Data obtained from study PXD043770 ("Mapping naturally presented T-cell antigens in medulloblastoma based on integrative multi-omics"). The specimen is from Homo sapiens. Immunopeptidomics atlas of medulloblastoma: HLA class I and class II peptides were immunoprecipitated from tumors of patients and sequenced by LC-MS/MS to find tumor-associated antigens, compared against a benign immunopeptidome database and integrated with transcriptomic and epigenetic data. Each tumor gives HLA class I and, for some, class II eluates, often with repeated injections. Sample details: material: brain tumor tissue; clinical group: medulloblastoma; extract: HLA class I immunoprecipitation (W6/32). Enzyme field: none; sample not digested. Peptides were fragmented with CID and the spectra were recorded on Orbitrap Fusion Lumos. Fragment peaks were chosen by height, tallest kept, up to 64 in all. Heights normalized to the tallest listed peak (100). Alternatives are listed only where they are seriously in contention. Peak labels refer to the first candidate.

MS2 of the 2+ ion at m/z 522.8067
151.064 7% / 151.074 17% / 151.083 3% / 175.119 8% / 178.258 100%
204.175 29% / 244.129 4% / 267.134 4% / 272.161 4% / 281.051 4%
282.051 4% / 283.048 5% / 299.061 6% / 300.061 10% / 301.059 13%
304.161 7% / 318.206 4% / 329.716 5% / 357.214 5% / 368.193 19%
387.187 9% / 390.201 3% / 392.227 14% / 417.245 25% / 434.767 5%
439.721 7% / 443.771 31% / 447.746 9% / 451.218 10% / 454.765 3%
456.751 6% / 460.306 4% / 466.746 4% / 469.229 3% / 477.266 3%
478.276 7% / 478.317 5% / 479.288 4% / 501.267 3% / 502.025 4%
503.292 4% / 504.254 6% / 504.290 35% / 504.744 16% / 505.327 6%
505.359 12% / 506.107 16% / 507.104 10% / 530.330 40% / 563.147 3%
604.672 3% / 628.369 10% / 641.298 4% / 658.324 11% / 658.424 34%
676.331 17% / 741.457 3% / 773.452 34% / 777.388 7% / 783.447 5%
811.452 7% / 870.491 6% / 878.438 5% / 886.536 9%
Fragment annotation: 175.119 [y1]; 272.161 [b3]; 304.161 [y2]; 329.716 [y5^2]; 357.214 [internal-LDK]; 387.187 [b4]; 417.245 [y3]; 434.767 [y7-18^2]; 443.771 [y7^2]; 479.288 [y8^2]; 530.330 [y4]; 628.369 [b6]; 658.424 [y5]; 741.457 [b7]; 773.452 [y6]; 870.491 [b8]; 886.536 [y7]
Top hit: SALDKIIER
Match confidence: 99%
Formula: C45H81N13O15 | Monoisotopic mass: 1043.5975 Da | Error: +1.3 ppm | Backbone bonds with an ion: 8 of 8 | From protein: Zinc finger protein 483 (ZNF483, Q8TF39) | Protein positions: 243-251 | Order not fixed by the main ion series: none